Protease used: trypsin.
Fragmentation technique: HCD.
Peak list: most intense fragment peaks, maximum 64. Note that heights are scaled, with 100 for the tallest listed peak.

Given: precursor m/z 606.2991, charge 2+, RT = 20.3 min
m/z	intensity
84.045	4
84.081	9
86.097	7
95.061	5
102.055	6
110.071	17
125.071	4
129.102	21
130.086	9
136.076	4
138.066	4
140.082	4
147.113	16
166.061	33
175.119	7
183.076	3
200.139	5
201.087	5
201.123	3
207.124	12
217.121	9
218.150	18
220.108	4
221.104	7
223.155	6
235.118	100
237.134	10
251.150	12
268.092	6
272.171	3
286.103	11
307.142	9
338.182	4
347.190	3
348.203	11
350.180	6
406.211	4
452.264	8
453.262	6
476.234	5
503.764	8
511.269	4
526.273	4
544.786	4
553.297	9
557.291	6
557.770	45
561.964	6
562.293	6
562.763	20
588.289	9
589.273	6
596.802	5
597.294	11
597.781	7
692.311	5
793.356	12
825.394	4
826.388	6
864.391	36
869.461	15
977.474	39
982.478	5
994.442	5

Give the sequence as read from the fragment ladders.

The uncharged mass of the precursor at m/z 606.2991 (2+) is 1210.584 Da.

From the C-terminus, the y series, with water plus one proton (19.018) as its origin:
y1 147.113: +128.095 = K
y2 218.150: +71.037 = A
y3 347.190: +129.040 = E
y4 476.234: +129.044 = E
y6 692.311: +216.077 = a mass that would fit D + T, or E + S
y7 793.356: +101.045 = T
y8 864.391: +71.035 = A
y9 977.474: +113.083 = L/I
Between the last y ion and the whole peptide (MH+): 234.12 = a mass that would fit A + Y, or F + S, or H + P

b ladder, starting at 1.007 for a proton, read from the N-terminus:
b2 235.118: +234.111 = a mass that would fit A + Y, or F + S, or H + P
b3 348.203: +113.085 = L/I
b ion 994.442: +646.239 = an open gap
Delta (MH+ - H2O - last b): 199.14 = a mass that would fit A + K

So far the sequence reads [gap 234.111]LAT[gap 216.077]EEAK, with masses in place of the unread parts. Each L may be isoleucine.

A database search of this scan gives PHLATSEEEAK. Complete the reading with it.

234.111 Da is PH, whose residues add up to 234.112.
216.077 Da is SE, whose residues add up to 216.075.
Its calculated mass is 1210.583 Da, and the precursor gives 1210.584.

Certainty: confident
Annotation: 84.045 is imm(E-H2O), 84.081 is imm(K-NH3), 86.097 is imm(L/I), 102.055 is imm(E), 110.071 is imm(H), 129.102 is y1-H2O, 130.086 is y1-NH3, 147.113 is y1, 183.076 is int(EA-H2O), 200.139 is y2-H2O, 201.087 is int(EA), 201.123 is y2-NH3, 207.124 is a2, 218.150 is y2, 223.155 is int(HL-CO), 235.118 is b2, 251.150 is int(HL), 347.190 is y3, 348.203 is b3, 476.234 is y4, 557.770 is y10++, 597.294 is precursor-H2O++, 597.781 is precursor-NH3++, 692.311 is y6, 793.356 is y7, 864.391 is y8, 977.474 is y9, 994.442 is b9